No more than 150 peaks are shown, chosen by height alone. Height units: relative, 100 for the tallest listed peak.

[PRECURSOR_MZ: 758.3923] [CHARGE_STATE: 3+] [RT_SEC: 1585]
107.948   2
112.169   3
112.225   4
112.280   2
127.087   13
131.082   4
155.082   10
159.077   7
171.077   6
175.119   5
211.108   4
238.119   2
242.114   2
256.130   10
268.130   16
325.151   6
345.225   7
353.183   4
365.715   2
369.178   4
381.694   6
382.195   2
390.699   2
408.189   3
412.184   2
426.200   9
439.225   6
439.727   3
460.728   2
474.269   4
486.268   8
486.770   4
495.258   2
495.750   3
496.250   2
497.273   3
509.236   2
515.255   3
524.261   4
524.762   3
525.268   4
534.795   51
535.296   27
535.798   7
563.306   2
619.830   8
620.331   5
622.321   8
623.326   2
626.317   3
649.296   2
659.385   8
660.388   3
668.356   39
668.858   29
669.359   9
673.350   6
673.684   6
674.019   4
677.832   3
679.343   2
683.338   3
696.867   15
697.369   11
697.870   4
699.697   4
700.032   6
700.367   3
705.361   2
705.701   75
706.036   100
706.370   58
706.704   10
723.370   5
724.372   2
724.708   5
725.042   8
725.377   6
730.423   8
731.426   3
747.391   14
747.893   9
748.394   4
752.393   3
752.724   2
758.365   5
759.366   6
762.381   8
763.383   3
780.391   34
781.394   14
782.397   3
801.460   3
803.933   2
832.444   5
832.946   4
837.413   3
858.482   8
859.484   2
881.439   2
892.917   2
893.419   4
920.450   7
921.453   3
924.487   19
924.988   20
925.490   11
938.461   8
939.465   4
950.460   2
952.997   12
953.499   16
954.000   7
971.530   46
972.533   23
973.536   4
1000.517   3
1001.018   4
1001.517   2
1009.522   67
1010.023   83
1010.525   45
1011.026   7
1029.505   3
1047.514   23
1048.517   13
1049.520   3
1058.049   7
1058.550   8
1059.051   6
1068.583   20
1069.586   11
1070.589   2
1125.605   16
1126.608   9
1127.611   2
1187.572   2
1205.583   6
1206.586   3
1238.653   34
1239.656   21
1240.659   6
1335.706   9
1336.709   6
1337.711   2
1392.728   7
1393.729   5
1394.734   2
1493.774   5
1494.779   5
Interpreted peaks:
y1 +R: 175.119
y3 +GL: 345.225
y4 +E: 474.269
y6 +GK: 659.385
y7 +A: 730.423
y7²⁺: 365.715
y8 +A: 801.460
y9 +G: 858.482
y10 +P[+15.9949]: 971.530
y10²⁺: 486.268
y11 +P: 1068.583
y11²⁺: 534.795
y12 +G: 1125.605
y12²⁺: 563.306
y13 +P[+15.9949]: 1238.653
y13²⁺: 619.830
y14 +P: 1335.706
y14²⁺: 668.356
y15 +G: 1392.728
y15²⁺: 696.867
y16 +T: 1493.774
y16²⁺: 747.391
y17²⁺ +I: 803.933
y18²⁺ +G: 832.444
y20²⁺ +PS: 924.487
y21²⁺ +G: 952.997
y22²⁺ +P[+15.9949]: 1009.522
y22³⁺: 673.350
y23²⁺ +P: 1058.049
y23³⁺: 705.701
y24³⁺ +G: 724.708
b2 +TG: 159.077
b3 +P: 256.130
b4 +P[+15.9949]: 369.178
b5 +G: 426.200
b9: 780.391
b10 +T: 881.439
b11 +G: 938.461
b14 +PP[+15.9949]G: 1205.583
y22-H2O²⁺: 1000.517
b3-H2O: 238.119
b5-H2O: 408.189
b8-H2O: 649.296
b9-H2O: 762.381
b11-H2O: 920.450
b14-H2O: 1187.572
a2: 131.082
precursor-H2O³⁺: 752.393
GP-CO internal: 127.087
GP internal: 155.082
P[+15.9949]G internal: 171.077
PP[+15.9949] internal: 211.108
GPS internal: 242.114
GPP[+15.9949] internal: 268.130
GPP[+15.9949]G internal: 325.151
P[+15.9949]GPSG internal: 412.184
PP[+15.9949]GPSG internal: 509.236
P[+15.9949]GPSGI internal: 525.268
y10²⁺ M+1: 486.770
y11²⁺ M+1: 535.296
y11²⁺ M+2: 535.798
y13²⁺ M+1: 620.331
y6 M+1: 660.388
y14²⁺ M+1: 668.858
y14²⁺ M+2: 669.359
y22³⁺ M+1: 673.684
y22³⁺ M+2: 674.019
y15²⁺ M+1: 697.369
y15²⁺ M+2: 697.870
y23³⁺ M+1: 706.036
y23³⁺ M+2: 706.370
y23³⁺ M+3: 706.704
y24³⁺ M+1: 725.042
y24³⁺ M+2: 725.377
y7 M+1: 731.426
y16²⁺ M+1: 747.893
y16²⁺ M+2: 748.394
precursor-H2O³⁺ M+1: 752.724
b9-H2O M+1: 763.383
b9 M+1: 781.394
b9 M+2: 782.397
y18²⁺ M+1: 832.946
y9 M+1: 859.484
b11-H2O M+1: 921.453
y20²⁺ M+1: 924.988
y20²⁺ M+2: 925.490
b11 M+1: 939.465
y21²⁺ M+1: 953.499
y21²⁺ M+2: 954.000
y10 M+1: 972.533
y10 M+2: 973.536
y22-H2O²⁺ M+1: 1001.018
y22-H2O²⁺ M+2: 1001.517
y22²⁺ M+1: 1010.023
y22²⁺ M+2: 1010.525
y22²⁺ M+3: 1011.026
y23²⁺ M+1: 1058.550
y23²⁺ M+2: 1059.051
y11 M+1: 1069.586
y11 M+2: 1070.589
y12 M+1: 1126.608
y12 M+2: 1127.611
b14 M+1: 1206.586
y13 M+1: 1239.656
y13 M+2: 1240.659
y14 M+1: 1336.709
y14 M+2: 1337.711
y15 M+1: 1393.729
y15 M+2: 1394.734
y16 M+1: 1494.779
Likeliest peptide: TGPP[+15.9949]GPSGITGPP[+15.9949]GPP[+15.9949]GAAGKEGLR (prob. 90%)
Elemental formula: C97H157N29O34
Monoisotopic mass: 2272.1448 Da
Mass error: +4.5 ppm
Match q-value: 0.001
Residues the ladder does not order: P6-S7, G20-K21, G23-L24

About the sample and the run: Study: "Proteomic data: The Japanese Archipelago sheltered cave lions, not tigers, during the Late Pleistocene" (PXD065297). Sample conditions: organism: Panthera leo; material: bone; setting: modern museum specimen; extract: ammonium bicarbonate extraction, trypsin digestion. Proteins were subjected to digestion with trypsin. Precursors were fragmented using HCD; instrument: Orbitrap Exploris 480.